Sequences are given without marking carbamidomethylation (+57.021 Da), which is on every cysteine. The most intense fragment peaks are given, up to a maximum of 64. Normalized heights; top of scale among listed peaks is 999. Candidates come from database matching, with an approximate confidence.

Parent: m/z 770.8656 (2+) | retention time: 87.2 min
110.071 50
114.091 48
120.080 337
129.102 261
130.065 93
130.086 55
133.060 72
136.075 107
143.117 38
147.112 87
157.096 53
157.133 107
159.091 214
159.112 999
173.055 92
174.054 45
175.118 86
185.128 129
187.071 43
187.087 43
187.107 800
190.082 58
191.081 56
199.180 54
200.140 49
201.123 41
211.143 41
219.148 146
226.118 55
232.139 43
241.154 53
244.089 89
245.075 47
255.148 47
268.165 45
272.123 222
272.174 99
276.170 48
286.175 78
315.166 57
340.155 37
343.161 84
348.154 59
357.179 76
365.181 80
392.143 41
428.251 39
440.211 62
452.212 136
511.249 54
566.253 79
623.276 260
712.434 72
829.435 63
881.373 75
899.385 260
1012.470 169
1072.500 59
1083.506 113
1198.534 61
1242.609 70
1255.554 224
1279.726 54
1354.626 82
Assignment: SVVGDALEFGNSW[Dioxidation]K (high)
Modified residues: dioxidation on W13 | Chemical formula: C68H101N17O24 | Intensity explained: 73% | Protein match: Mucin-5B (MUC5B, Q9HC84) | Organism: Homo sapiens
Annotation: immonium F = 120.080; y1-H2O = 129.102; y1-NH3 = 130.086; y1 = 147.112; internal-VG = 157.096; internal-AL-CO = 157.133; immonium W = 159.091; a2 = 159.112; internal-GD = 173.055; internal-AL = 185.128; internal-DA = 187.071; b2 = 187.107; b3-H2O = 268.165; internal-VGD = 272.123; b3 = 286.175; internal-VGDA = 343.161; y2-NH3 = 348.154; y2 = 365.181; b5-H2O = 440.211; y3 = 452.212; b6-H2O = 511.249; y4 = 566.253; y5 = 623.276; y7-H2O = 881.373; y7 = 899.385; y8 = 1012.470; b11-NH3 = 1072.500; y9 = 1083.506; y10 = 1198.534; y11 = 1255.554; y12 = 1354.626

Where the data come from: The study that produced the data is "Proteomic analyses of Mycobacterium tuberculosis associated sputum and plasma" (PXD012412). The study's record names Mycobacterium tuberculosis and Homo sapiens. Proteolysis: trypsin. Instrument used: Q Exactive. Fragmentation used: HCD.